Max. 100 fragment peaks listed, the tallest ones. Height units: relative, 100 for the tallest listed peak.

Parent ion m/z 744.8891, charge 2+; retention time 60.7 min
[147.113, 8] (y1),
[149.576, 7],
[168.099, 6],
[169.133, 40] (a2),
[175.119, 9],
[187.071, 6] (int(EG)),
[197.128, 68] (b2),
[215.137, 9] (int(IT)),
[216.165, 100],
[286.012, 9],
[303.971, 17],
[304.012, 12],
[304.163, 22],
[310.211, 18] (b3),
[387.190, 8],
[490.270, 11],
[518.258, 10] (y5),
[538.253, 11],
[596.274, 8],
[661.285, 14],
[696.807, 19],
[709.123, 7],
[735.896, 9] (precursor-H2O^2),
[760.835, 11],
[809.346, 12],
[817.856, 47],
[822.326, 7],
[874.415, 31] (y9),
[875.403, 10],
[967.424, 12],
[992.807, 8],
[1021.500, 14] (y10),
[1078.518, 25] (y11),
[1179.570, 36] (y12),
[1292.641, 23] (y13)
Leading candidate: PVITGFEGAVQEGGK, secure
PTMs: none
Molecular formula: C66H105N17O22
Calculated monoisotopic mass: 1487.7620 Da
Error: +1.1 ppm
Share of listed intensity explained: 45%
From protein: Cell adhesion molecule 3 isoform X1 (cadm3, A0AC58H5F7)
Taxon: Danio rerio
Neutral mass: 1487.764 Da
Residues the ladder does not order: P1-V2, E7-V10, Q11-G14

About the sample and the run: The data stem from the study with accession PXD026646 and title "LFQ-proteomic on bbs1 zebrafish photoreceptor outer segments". Species: Danio rerio. Experimental condition: material: photoreceptor outer segments (retina); genotype: bbs1 knockout; time: adult, 5 months; extract: sucrose gradient enriched outer segments. The protein sample was treated with trypsin for digestion. Precursors were fragmented using HCD; instrument: Q Exactive HF.